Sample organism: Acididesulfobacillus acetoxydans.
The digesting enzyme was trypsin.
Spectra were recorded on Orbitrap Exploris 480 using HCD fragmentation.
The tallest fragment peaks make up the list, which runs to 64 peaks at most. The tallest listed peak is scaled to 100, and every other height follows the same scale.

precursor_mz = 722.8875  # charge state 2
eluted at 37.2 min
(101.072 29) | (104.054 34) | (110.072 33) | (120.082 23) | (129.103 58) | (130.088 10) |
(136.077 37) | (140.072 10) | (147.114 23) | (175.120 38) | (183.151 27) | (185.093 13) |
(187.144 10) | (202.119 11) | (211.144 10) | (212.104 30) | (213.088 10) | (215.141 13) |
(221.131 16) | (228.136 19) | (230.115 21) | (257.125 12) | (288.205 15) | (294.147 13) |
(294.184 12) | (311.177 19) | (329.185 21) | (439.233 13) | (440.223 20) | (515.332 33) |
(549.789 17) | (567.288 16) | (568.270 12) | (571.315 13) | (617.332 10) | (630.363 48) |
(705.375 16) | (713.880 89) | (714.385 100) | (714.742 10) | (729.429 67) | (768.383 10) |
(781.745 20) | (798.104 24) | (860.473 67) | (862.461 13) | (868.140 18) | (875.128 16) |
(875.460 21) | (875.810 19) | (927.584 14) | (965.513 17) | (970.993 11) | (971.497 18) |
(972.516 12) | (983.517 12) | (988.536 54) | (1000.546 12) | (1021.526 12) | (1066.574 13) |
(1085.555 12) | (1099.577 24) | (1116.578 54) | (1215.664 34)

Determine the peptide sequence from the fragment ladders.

The precursor sits at m/z 722.8875 with charge 2+, so the neutral mass is 1443.760 Da.

In the y series, reading runs from the C-terminus and begins at water plus a proton (19.018):
y1 175.120: +156.102 = R
y2 288.205: +113.085 = L/I
y4 515.332: +227.127 = possibly A + R, or L/I + N, or Q + V (order not shown)
y5 630.363: +115.031 = D
y6 729.429: +99.066 = V
y7 860.473: +131.044 = M
y8 988.536: +128.063 = Q
y10 1215.664: +227.128 = possibly A + R, or L/I + N, or Q + V (order not shown)
From the end of the y ladder to the whole peptide (MH+): 229.10 = possibly Q + T (order not shown)

The b series is read from the N-terminus and starts from a proton (1.007):
b2 230.115: +229.108 = possibly Q + T (order not shown)
b3 329.185: +99.070 = V

Given the precursor mass, the b ion at 329.185 and the y ion at 988.536 break bonds that are 128.05 apart: Q

What the steps support is <gap 229.108>VQQMVD<gap 227.127>LR; they leave the rest open. Leu and Ile weigh the same, so both are written L.

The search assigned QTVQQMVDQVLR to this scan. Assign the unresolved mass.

- QT: calculated 229.106, observed 229.108
- QV: calculated 227.127, observed 227.127
Total: 1443.750 Da calculated, 1443.760 Da from the precursor.

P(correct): 0.99
Matched peaks:
* 175.12 = y1
* 288.21 = y2
* 515.33 = y4
* 630.36 = y5
* 729.43 = y6
* 860.47 = y7
* 988.54 = y8
* 1215.66 = y10
* 230.12 = b2
* 329.19 = b3
* 971.50 = y8-NH3
* 549.79 = y9-H2O(2+)
* 212.10 = b2-H2O
* 213.09 = b2-NH3
* 311.18 = b3-H2O
* 439.23 = b4-H2O
* 567.29 = b5-H2O
* 101.07 = a1
* 202.12 = a2
* 713.88 = prec-H2O(2+)
* 228.14 = int VQ
* 257.13 = int QQ
* 104.05 = imm(M)
* 714.39 = prec-H2O(2+)+i